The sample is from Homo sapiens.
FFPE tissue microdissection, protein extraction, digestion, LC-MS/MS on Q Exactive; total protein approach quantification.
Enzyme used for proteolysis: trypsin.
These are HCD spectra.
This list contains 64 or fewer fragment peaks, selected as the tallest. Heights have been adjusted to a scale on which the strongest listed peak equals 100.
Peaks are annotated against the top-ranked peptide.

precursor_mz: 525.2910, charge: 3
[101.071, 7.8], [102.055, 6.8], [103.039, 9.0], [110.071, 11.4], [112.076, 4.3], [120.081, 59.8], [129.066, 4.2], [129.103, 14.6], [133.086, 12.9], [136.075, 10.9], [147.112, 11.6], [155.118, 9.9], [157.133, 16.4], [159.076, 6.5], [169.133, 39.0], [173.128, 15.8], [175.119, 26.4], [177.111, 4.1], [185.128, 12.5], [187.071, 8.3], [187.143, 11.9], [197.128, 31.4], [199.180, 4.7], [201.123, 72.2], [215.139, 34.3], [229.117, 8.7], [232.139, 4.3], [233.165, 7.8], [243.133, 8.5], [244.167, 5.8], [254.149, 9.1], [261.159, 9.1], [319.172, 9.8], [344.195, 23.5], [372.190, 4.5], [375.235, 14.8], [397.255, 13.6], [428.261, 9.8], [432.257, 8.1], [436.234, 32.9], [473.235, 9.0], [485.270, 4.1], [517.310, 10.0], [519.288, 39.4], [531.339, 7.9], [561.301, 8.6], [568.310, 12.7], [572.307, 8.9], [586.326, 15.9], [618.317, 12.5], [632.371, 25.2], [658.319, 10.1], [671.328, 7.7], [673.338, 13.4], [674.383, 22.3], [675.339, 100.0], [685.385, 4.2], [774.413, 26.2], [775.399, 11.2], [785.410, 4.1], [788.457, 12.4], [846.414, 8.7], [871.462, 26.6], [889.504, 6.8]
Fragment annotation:
- a1, 102.055
- F immonium, 120.081
- internal-GE-CO, 159.076
- internal-VP-CO, 169.133
- internal-TV-CO, 173.128
- y1, 175.119
- internal-GE, 187.071
- internal-VP, 197.128
- internal-TV, 201.123
- a2, 215.139
- internal-IF-CO, 233.165
- b2, 243.133
- internal-PVG, 254.149
- internal-IF, 261.159
- b3-H2O, 372.190
- y3, 375.235
- y9^2+, 436.234
- b4-H2O, 485.270
- parent-H2O^3+, 519.288
- y5, 561.301
- b5-H2O, 586.326
- y6, 618.317
- y7-NH3, 658.319
- y7, 675.339
- b6-H2O, 685.385
- y8, 774.413
- y9, 871.462
Candidate: EIFLTVPVGGGESLR
Probability correct: 99%
Modifications: none | Theoretical neutral mass: 1572.8512 Da | Error: +0.0 ppm | Matched intensity: 62% | Cleavages seen: 8 of 14 | Protein: Borealin (CDCA8, Q53HL2) | Position in protein: 226-240 | Species: Homo sapiens | Precursor neutral mass: 1572.851 Da